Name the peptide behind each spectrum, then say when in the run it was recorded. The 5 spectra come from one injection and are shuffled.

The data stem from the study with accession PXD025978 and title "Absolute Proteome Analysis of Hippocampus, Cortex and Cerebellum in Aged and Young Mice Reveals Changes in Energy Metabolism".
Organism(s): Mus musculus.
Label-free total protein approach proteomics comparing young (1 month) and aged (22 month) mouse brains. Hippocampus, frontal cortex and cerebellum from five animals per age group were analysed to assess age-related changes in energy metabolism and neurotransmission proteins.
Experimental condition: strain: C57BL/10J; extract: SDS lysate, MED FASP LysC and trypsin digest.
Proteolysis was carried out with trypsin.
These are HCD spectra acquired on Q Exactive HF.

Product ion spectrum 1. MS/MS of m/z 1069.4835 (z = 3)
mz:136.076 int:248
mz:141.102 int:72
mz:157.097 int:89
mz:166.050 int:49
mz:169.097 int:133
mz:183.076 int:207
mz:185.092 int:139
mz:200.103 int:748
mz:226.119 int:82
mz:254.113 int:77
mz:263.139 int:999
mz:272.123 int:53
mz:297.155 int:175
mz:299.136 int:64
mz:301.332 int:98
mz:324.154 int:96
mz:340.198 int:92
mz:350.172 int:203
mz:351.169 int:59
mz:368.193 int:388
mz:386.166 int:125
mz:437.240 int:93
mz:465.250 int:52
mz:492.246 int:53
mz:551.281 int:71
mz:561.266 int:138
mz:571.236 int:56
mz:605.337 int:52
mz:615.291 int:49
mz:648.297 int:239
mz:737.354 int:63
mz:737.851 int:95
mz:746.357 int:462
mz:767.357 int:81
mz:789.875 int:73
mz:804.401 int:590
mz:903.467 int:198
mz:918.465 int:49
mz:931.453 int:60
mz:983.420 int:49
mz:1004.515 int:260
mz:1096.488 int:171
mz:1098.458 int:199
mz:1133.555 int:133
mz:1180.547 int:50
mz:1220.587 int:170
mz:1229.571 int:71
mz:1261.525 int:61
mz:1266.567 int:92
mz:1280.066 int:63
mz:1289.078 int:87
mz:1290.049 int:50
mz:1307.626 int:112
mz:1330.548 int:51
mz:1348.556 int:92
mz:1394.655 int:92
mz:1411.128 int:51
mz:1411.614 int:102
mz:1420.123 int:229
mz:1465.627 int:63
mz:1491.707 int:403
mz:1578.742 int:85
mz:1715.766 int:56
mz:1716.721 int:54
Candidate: AQPAPPELNSESEDYSPSSSETVRSPNSPF, very high, 99%
What each peak is: 136.076: imm. Y, 141.102: int. PA-CO, 157.097: int. SP-CO, 169.097: int. PA, 183.076: b2-NH3, 185.092: int. SP, 200.103: b2, 226.119: int. QP, 254.113: int. SPS-H2O, 263.139: y2, 272.123: int. SPS, 297.155: b3, 299.136: int. SPN, 324.154: int. PPE, 340.198: a4, 350.172: y3, 351.169: b4-NH3, 368.193: b4, 386.166: int. SPNS, 437.240: int. PPEL, 465.250: b5, 492.246: int. PAPPE, 551.281: int. PPELN, 561.266: y5, 648.297: y6, 737.354: y14-H2O^2, 737.851: y14-NH3^2, 746.357: y14^2, 789.875: y15^2, 804.401: y7, 903.467: y8, 918.465: b9, 1004.515: y9, 1133.555: y10, 1220.587: y11, 1280.066: b24^2, 1307.626: y12, 1394.655: y13, 1411.128: y26-H2O^2, 1411.614: y26-NH3^2, 1420.123: y26^2, 1465.627: b14, 1491.707: y14, 1578.742: y15
Eluted at 78.2 min

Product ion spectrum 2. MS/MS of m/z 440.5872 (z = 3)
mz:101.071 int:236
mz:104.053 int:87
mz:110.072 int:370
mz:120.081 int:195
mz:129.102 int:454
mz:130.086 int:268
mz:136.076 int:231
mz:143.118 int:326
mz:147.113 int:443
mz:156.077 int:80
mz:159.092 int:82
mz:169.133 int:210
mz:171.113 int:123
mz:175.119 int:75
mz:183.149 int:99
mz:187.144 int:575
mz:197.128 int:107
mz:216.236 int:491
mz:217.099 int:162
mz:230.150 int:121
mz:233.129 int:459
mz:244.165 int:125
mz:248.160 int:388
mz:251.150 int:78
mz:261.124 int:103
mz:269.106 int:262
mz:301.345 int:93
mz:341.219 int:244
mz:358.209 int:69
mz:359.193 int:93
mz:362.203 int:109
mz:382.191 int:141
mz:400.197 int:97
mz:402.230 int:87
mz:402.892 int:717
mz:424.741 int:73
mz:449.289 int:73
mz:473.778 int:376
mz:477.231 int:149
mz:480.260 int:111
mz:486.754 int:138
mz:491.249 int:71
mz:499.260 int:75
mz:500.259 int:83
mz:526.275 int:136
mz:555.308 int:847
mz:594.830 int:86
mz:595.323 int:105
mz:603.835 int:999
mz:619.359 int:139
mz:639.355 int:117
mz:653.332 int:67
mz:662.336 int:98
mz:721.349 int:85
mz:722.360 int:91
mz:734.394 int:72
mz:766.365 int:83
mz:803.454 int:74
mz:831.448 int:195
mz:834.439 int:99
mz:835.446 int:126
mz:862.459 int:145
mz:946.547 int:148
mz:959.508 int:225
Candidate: IPYFRGPLQTK, very high, 99%
What each peak is: 101.071: imm. Q, 120.081: imm. F, 129.102: y1-H2O, 130.086: y1-NH3, 136.076: imm. Y, 147.113: y1, 183.149: a2, 230.150: y2-H2O, 248.160: y2, 358.209: y3-H2O, 359.193: y3-NH3, 402.892: y10^3, 473.778: y8^2, 555.308: y9^2, 594.830: y10-H2O^2, 595.323: y10-NH3^2, 603.835: y10^2, 734.394: b6, 803.454: a7, 831.448: b7, 946.547: y8
Eluted at 62.6 min

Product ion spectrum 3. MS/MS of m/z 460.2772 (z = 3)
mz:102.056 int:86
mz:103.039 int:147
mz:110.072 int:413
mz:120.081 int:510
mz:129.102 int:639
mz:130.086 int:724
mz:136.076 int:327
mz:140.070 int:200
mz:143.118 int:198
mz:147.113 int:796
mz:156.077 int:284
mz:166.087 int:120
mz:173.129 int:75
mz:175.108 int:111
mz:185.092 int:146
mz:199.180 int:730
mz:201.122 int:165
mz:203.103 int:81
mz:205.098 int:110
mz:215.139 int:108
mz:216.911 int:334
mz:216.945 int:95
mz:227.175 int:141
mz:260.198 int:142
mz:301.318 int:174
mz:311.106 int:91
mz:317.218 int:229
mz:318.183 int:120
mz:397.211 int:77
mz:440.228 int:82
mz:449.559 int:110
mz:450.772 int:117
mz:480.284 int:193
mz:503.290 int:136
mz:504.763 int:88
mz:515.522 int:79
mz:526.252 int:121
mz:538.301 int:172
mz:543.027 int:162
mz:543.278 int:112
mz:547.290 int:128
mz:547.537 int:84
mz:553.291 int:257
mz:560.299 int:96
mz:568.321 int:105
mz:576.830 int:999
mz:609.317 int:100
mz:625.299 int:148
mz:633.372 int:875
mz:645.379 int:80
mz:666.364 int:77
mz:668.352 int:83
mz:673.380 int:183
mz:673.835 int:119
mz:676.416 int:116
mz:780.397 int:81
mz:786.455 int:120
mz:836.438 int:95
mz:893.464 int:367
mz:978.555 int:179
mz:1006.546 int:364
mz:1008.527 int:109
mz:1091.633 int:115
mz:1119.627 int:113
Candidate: ILFRQQLYGIK, very high, 99%
What each peak is: 120.081: imm. F, 129.102: y1-H2O, 130.086: y1-NH3, 136.076: imm. Y, 147.113: y1, 199.180: a2, 227.175: b2, 260.198: y2, 317.218: y3, 480.284: y4, 503.290: y8^2, 568.321: y9-NH3^2, 576.830: y9^2, 633.372: y10^2, 786.455: b6, 1091.633: a9, 1119.627: b9
Eluted at 66.9 min

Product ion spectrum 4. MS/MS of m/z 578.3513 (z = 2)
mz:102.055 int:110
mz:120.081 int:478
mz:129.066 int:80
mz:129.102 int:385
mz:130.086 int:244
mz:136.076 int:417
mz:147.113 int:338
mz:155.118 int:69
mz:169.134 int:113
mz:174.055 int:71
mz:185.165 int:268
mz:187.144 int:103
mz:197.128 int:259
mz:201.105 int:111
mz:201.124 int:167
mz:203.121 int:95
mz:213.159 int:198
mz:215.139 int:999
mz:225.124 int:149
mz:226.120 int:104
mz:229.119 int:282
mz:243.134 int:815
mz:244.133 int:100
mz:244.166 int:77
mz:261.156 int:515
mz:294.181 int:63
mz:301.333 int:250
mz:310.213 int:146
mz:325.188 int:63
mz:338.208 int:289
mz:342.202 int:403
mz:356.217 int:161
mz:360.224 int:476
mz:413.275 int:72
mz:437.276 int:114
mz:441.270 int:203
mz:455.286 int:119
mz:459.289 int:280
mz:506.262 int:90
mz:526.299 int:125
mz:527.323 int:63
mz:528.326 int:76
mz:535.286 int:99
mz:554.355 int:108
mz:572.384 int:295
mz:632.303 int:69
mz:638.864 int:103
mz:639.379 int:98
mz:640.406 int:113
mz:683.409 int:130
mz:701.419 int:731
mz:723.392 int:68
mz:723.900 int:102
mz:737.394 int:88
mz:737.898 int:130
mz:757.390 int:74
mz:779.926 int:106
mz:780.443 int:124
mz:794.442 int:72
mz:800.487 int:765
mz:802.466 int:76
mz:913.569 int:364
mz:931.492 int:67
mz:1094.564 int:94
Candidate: LEVLIDIVNK, very high, 99%
What each peak is: 102.055: imm. E, 129.102: y1-H2O, 130.086: y1-NH3, 147.113: y1, 185.165: int. VL-CO, 201.124: int. EV-CO, 213.159: int. VL, 215.139: a2, 225.124: b2-H2O, 229.119: int. EV, 243.134: b2, 261.156: y2, 342.202: b3, 360.224: y3, 437.276: b4-H2O, 441.270: int. VLID, 455.286: b4, 701.419: y6, 913.569: y8
Eluted at 92.0 min

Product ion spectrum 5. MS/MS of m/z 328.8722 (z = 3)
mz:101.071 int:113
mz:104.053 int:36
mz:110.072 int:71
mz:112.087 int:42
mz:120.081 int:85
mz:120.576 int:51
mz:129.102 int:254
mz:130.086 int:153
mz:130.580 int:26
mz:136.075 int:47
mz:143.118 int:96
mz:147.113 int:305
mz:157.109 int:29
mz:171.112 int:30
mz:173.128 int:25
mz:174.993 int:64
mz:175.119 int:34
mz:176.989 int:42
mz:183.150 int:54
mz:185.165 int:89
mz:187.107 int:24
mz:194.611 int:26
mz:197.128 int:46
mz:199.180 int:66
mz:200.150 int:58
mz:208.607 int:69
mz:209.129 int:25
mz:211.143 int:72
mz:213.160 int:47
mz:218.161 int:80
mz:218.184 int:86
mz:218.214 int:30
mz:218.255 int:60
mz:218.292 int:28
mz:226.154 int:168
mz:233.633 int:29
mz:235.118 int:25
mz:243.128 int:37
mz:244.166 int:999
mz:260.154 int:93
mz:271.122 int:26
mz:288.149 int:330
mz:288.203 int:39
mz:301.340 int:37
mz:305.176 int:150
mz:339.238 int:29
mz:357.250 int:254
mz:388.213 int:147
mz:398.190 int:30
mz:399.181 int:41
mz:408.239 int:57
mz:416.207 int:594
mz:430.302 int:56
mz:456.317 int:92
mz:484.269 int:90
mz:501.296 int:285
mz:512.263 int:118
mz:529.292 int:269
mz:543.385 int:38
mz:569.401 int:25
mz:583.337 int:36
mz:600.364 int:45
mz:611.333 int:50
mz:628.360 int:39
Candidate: RMQLVLPK, very high, 99%
What each peak is: 101.071: imm. Q, 104.053: imm. M, 112.087: imm. R-NH3, 129.102: y1-H2O, 130.086: y1-NH3, 147.113: y1, 183.150: int. LP-CO, 185.165: int. LV-CO, 208.607: b3^2, 211.143: int. LP, 213.160: int. LV, 226.154: y2-H2O, 244.166: y2, 260.154: a2, 271.122: b2-NH3, 288.149: b2, 339.238: y3-H2O, 357.250: y3, 388.213: a3, 399.181: b3-NH3, 416.207: b3, 456.317: y4, 501.296: a4, 512.263: b4-NH3, 529.292: b4, 569.401: y5, 600.364: a5, 611.333: b5-NH3, 628.360: b5
Eluted at 52.0 min